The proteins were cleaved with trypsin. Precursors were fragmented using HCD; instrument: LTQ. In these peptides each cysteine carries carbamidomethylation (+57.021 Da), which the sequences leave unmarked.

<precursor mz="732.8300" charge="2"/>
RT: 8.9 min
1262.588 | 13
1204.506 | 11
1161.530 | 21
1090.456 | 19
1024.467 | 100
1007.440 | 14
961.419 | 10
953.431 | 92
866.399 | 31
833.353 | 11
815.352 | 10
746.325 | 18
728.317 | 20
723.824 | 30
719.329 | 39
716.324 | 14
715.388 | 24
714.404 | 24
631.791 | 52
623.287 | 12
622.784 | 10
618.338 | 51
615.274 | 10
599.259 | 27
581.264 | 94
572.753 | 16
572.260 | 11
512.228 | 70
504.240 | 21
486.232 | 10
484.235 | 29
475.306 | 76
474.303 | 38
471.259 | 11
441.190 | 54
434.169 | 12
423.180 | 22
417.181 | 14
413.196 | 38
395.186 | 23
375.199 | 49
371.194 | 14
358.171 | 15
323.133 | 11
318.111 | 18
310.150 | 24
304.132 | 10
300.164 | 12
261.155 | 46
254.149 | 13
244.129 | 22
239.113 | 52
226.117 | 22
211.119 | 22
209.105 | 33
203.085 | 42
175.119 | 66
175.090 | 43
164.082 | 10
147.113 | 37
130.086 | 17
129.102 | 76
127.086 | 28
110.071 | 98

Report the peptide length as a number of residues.
It contains 13 residues.

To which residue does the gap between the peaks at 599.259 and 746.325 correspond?
The residue matching the gap of 147.066 is phenylalanine (F), residue mass 147.068.

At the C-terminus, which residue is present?
K, lysine.

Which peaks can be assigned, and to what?
110.071 is imm H, 129.102 is y1-H2O+, 130.086 is y1-NH3+, 147.113 is y1+, 175.090 is a2+, 203.085 is b2+, 209.105 is int(HA), 211.119 is int(TH-CO), 239.113 is int(TH), 244.129 is y2-NH3+, 261.155 is y2+, 304.132 is b3+, 310.150 is int(THA), 358.171 is y3-NH3+, 375.199 is y3+, 413.196 is a4+, 417.181 is b8++, 423.180 is b4-H2O+, 441.190 is b4+, 484.235 is a5+, 486.232 is y4-H2O+, 504.240 is y4+, 512.228 is b5+, 572.260 is y10-H2O++, 572.753 is y10-NH3++, 581.264 is y10++, 599.259 is b6+, 615.274 is y5-NH3+, 622.784 is y11-H2O++, 623.287 is y11-H2O++ isotope, 631.791 is y11++, 719.329 is y6+, 723.824 is precursor-H2O++, 728.317 is b7-H2O+, 746.325 is b7+, 815.352 is b8-H2O+, 833.353 is b8+, 866.399 is y7+, 953.431 is y8+, 961.419 is b9+, 1007.440 is y9-NH3+, 1024.467 is y9+, 1090.456 is b10+, 1161.530 is y10+, 1204.506 is b11+

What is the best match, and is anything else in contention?
AMTHASFSQENNK
Match confidence: 0.99
Also possible: none close

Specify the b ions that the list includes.
b2, b3, b4, b5, b6, b7, b8, b9, b10 and b11.

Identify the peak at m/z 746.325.
That peak, m/z 746.325, is b7+: the first 7 residues (AMTHASF), charge 1+.